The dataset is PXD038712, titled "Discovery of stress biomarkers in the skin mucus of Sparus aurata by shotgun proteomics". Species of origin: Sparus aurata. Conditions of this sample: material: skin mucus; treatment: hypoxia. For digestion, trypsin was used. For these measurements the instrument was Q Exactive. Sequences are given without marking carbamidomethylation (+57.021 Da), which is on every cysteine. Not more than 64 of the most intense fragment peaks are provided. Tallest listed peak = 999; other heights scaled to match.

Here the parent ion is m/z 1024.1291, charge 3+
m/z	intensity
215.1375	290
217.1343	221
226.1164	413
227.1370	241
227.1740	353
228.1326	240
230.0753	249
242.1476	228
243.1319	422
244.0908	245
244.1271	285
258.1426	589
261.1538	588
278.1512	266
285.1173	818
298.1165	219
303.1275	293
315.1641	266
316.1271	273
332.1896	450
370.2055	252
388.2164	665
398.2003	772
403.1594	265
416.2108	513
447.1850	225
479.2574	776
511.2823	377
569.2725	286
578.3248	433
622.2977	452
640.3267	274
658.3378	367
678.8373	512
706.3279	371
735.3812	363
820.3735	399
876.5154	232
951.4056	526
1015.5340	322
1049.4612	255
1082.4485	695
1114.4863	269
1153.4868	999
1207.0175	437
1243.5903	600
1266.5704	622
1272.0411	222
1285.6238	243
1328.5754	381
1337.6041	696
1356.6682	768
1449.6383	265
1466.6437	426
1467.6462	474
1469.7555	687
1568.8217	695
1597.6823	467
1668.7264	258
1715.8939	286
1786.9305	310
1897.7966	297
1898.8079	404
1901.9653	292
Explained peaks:
* 278.1512 = y2
* 569.2725 = y4
* 706.3279 = y5
* 820.3735 = y6
* 951.4056 = y7
* 1082.4485 = y8
* 1153.4868 = y9
* 1266.5704 = y10
* 1337.6041 = y11
* 1466.6437 = y12
* 1597.6823 = y13
* 1668.7264 = y14
* 1897.7966 = y16
* 1049.4612 = y18(2+)
* 1207.0175 = y20(2+)
* 303.1275 = b4
* 416.2108 = b5
* 658.3378 = b7
* 285.1173 = b4-H2O
* 398.2003 = b5-H2O
* 511.2823 = b6-H2O
* 640.3267 = b7-H2O
* 388.2164 = a5
* 215.1375 = int. LE-CO
* 227.1740 = int. LL
* 228.1326 = int. IN
* 230.0753 = int. ND
* 243.1319 = int. LE
* 258.1426 = int. SGL
* 298.1165 = int. EW-H2O
* 315.1641 = int. SIN
* 316.1271 = int. EW
* 403.1594 = int. WES
* 1467.6462 = y12 isotope
* 1898.8079 = y16 isotope
Candidate: SASGLLEWESINDAMEALAMMNHYQMK
Match probability: 99%
Close rivals: none
Modifications: none | Calculated mass: 3069.3704 Da | Precursor error: -1.6 ppm | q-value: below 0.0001 | Protein match: Heterogeneous nuclear ribonucleoprotein L (HNRNPL, A0A671URG9) | Protein's organism: Sparus aurata | Observed mass: 3069.365 Da